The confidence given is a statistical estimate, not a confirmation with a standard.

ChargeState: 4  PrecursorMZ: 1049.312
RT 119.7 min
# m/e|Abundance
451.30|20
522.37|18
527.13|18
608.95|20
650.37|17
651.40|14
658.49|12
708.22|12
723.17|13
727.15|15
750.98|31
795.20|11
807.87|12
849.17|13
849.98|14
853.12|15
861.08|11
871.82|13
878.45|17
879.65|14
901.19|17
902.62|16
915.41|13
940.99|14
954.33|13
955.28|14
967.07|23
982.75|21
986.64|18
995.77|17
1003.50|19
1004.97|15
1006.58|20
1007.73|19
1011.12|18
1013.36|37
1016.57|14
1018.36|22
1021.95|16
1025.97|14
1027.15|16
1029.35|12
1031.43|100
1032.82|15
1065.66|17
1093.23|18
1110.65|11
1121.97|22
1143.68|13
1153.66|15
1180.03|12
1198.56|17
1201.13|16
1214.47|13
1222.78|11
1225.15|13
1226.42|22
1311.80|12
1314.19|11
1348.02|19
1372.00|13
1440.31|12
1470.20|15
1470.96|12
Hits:
  (tmtpro)-YFVSSGSIAVNADSSVQLLAEEAVTLDMLDLGAAK(tmtpro) selected as M+1 [55%]
  other [45%]
Assigned peaks:
451.30  y1
522.37  y2
650.37  y4
750.98  b12 2+
878.45  y6
1032.82  y17 2+
1065.66  b18 2+
1198.56  b9-H2O
1372.00  b24 2+

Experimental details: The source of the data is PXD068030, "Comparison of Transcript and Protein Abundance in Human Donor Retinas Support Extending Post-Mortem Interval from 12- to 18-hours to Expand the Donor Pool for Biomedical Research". Taxonomy: Homo sapiens. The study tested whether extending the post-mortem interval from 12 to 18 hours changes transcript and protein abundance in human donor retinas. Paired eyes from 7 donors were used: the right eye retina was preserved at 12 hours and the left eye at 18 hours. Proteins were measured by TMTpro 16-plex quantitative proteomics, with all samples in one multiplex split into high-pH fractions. The proteins had been digested by trypsin. Acquired on Orbitrap Eclipse with CID. Fragment masses are of low resolution, good to about 0.5 m/z.